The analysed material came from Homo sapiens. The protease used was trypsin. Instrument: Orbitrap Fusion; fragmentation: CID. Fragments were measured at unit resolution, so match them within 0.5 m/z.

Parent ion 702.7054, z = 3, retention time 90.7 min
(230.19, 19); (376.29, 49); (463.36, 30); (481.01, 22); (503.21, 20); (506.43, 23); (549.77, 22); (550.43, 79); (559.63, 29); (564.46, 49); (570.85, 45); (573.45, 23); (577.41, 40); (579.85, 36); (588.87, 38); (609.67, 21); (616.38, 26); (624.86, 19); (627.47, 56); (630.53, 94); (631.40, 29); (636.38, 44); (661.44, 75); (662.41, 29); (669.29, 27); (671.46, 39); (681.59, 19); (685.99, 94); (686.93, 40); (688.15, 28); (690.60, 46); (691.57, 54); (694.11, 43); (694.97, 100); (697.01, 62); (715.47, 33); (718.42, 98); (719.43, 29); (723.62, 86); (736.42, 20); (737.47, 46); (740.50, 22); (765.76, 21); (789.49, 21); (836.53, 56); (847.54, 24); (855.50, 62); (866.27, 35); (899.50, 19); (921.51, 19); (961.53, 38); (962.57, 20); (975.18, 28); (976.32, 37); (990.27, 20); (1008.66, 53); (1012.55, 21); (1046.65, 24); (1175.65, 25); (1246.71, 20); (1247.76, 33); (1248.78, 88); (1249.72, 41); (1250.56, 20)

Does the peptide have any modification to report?
Reportable modification: yes; a TMT 6/10/11-plex tag on the N-terminus and a TMT 6/10/11-plex tag on K15.

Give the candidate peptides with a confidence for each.
* (tmt)-LLNTSYSHNEGPGMK(tmt) 0.99

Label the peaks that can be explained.
376.29 -> y1 +K(tmt); 564.46 -> y3 +GM; 661.44 -> y4 +P; 718.42 -> y5 +G; 847.54 -> y6 +E; 961.53 -> y7 +N; 549.77 -> y8++ +H; 588.87 -> y14+++; 671.46 -> b4; 921.51 -> b6 +SY; 1008.66 -> b7 +S; 573.45 -> b8++ +H; 630.53 -> b9++ +N; 694.97 -> b10++ +E; 723.62 -> b11++ +G; 866.27 -> b14++ +PGM; 740.50 -> b5-H2O; 697.01 -> prec-H2O+++; 662.41 -> y4 M+1; 719.43 -> y5 M+1; 962.57 -> y7 M+1

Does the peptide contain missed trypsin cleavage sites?
No missed cleavages.